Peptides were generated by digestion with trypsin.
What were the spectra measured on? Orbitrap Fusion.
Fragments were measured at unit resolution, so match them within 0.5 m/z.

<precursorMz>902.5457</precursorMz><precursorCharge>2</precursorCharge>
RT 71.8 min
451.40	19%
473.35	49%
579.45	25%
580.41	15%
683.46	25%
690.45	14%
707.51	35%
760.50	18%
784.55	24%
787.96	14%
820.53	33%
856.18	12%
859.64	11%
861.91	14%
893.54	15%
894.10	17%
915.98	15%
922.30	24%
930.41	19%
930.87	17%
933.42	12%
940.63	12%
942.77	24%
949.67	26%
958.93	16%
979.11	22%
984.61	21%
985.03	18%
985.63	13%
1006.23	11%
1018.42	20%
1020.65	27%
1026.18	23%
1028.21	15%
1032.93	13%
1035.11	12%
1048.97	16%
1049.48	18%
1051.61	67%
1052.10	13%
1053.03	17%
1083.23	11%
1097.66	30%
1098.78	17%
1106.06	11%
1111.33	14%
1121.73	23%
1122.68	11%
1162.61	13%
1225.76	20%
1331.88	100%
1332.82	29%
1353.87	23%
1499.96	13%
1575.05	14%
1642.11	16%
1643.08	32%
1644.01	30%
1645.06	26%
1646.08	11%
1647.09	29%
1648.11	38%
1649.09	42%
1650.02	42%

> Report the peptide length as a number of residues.
Peptide length = 11 residues.

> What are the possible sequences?
[+304.2071]-PAPLTAEIQQK[+304.2071], almost certain, 99%

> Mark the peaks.
451.40 is y1 | 473.35 is b2 | 579.45 is y2 | 683.46 is b4 | 690.45 is y3-NH3 | 707.51 is y3 | 784.55 is b5 | 820.53 is y4 | 893.54 is p-H2O++ | 949.67 is y5 | 984.61 is b7 | 1020.65 is y6 | 1097.66 is b8 | 1098.78 is b8 M+1 | 1121.73 is y7 | 1122.68 is y7 M+1 | 1225.76 is b9 | 1331.88 is y9 | 1332.82 is y9 M+1 | 1353.87 is b10

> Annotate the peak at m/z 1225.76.
The m/z 1225.76 peak is b9, meaning the first 9 residues (PAPLTAEIQ), charge 1+.

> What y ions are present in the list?
y1, y2, y3, y4, y5, y6, y7 and y9.

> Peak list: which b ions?
b2, b4, b5, b7, b8, b9 and b10.